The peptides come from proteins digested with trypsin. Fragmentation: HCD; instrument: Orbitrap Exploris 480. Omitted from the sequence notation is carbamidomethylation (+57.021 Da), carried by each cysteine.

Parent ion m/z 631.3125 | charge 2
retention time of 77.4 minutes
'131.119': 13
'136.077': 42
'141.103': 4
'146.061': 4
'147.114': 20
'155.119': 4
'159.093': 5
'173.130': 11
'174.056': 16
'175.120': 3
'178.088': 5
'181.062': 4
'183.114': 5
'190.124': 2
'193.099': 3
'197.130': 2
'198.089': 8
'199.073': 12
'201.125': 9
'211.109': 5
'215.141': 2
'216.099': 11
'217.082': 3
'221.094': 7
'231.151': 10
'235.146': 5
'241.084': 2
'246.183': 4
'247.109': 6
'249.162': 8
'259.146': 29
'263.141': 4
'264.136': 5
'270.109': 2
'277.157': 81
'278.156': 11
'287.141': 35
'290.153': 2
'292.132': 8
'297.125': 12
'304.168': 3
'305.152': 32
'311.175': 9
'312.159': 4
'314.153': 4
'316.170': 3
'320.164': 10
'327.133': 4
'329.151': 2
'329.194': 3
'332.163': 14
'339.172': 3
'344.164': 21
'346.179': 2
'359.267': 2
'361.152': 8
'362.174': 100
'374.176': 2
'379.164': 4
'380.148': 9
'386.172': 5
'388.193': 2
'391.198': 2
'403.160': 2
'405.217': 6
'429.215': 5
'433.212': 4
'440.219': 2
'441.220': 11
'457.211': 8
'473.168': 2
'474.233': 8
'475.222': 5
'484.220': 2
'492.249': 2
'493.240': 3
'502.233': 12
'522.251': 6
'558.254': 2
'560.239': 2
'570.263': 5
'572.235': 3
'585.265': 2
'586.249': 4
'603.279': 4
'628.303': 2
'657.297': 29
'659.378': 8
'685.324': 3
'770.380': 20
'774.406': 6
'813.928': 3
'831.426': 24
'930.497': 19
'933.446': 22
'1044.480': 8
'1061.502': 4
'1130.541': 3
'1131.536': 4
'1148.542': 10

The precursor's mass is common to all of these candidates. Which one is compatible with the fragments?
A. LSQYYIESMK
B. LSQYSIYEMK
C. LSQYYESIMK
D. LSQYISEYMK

D
Matched b and y fragment ions: 8 for A, 9 for B, 8 for C and 12 for D.

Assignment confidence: high, 99%
Matched peaks:
immonium Y: 136.077
y(1): 147.114
a(2): 173.130
b(2)-H2O: 183.114
b(2): 201.125
y(2): 278.156
b(3)-H2O: 311.175
b(3)-NH3: 312.159
y(5)(2+): 329.151
int(SQY-H2O): 361.152
int(SQY): 379.164
int(SEY): 380.148
int(QYI): 405.217
y(3): 441.220
b(4)-NH3: 475.222
b(4): 492.249
y(8)-H2O(2+): 522.251
y(4): 570.263
y(5): 657.297
y(6): 770.380
y(7): 933.446
y(8)-NH3: 1044.480
y(8): 1061.502
y(9): 1148.542